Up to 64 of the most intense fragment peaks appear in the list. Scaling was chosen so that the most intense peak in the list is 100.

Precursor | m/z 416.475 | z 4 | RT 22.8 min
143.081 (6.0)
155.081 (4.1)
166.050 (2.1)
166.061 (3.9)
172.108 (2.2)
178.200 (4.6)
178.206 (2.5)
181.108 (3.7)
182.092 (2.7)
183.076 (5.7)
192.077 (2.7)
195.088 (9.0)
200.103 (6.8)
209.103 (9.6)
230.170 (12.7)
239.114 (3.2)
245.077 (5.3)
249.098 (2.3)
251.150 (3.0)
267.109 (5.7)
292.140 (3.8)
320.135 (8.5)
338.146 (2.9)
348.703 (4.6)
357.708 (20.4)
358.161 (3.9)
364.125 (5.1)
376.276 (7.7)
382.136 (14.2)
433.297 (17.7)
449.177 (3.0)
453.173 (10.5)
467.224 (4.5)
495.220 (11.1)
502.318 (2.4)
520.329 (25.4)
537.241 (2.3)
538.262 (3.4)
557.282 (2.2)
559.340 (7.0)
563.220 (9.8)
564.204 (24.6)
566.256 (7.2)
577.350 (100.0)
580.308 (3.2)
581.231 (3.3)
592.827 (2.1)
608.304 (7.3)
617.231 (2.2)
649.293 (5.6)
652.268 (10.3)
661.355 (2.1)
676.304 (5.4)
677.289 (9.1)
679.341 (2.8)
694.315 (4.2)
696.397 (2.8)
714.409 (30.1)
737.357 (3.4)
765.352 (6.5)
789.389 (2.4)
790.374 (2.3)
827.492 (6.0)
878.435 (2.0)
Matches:
- AAQAHEDIIHGSGK(tmt) - 99%
Modified residues: a TMT 6/10/11-plex tag on K14; Elemental formula: C68[13C]4H116N21[15N]O23; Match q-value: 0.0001; Protein: Quinone oxidoreductase (Cryz, P47199); Protein positions: 310-323; Taxon: Mus musculus; Measured neutral mass: 1661.871 Da; Residues whose order the peaks leave open: Q3-A4, E6-I8
Peak assignments: 143.08 [b2], 172.11 [internal AQ-CO], 181.11 [internal AH-CO], 195.09 [internal HG], 200.10 [internal AQ], 209.10 [internal AH], 230.17 [cleaved tag], 239.11 [internal HE-CO], 245.08 [internal ED], 249.10 [internal HE-H2O], 251.15 [internal IH], 267.11 [internal HE], 320.14 [internal AHE-H2O], 338.15 [internal AHE], 348.70 [y5-H2O 2+], 357.71 [y5 2+], 358.16 [internal EDI], 364.13 [internal HED-H2O], 376.28 [y1], 382.14 [internal HED], 433.30 [y2], 453.17 [internal AHED], 495.22 [internal HEDI], 502.32 [y3-H2O], 520.33 [y3], 559.34 [y4-H2O], 577.35 [y4], 592.83 [y9 2+], 661.36 [y10 2+], 696.40 [y5-H2O], 714.41 [y5], 827.49 [y6]

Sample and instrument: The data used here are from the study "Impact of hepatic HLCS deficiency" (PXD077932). Sample species: Mus musculus. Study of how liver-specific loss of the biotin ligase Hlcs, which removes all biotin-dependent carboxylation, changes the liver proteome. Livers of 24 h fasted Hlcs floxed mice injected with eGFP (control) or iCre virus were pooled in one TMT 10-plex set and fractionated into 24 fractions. Sample details: run type: fraction series; material: liver; genotype: Hlcs floxed; time: 24 h fasted; tmt mix: eGFP-injected control and iCre-injected Hlcs liver knockout; fraction: 8. Proteins were digested with trypsin. The instrument was Orbitrap Fusion Lumos, and the fragmentation method was HCD.